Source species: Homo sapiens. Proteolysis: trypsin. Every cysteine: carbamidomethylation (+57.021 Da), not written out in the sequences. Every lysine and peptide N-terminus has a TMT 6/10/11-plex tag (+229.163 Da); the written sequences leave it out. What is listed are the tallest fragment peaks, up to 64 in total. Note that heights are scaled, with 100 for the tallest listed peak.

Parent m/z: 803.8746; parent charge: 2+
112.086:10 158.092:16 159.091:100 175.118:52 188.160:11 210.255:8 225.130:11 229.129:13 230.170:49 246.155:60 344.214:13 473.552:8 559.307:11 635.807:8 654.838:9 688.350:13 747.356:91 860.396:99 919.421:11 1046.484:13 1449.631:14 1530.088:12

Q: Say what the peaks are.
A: y_1 +R 175.118 | y_2 +A 246.155 | y_5 +WWE 747.356 | y_7 +GD 919.421 | b_1 +N 344.214 | b_3 +NT 559.307 | b_4 +E 688.350 | b_6 +GD 860.396 | b_7 +W 1046.484 | y_1-NH3 158.092 | y_2-NH3 229.129 | imm R-NH3 112.086 | imm W 159.091 | whole tag 230.170

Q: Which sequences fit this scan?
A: NNTEGDWWEAR - 0.99

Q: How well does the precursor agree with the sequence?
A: A theoretical m/z of 803.8760 puts the error at -1.8 ppm.

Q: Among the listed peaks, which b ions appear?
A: b1, b3, b4, b6 and b7.

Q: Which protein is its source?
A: Tyrosine-protein kinase Yes (YES1, P07947), residues 122 to 132; the same sequence is also encoded elsewhere (other genes: 1).

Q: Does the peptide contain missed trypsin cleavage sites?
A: No site was missed.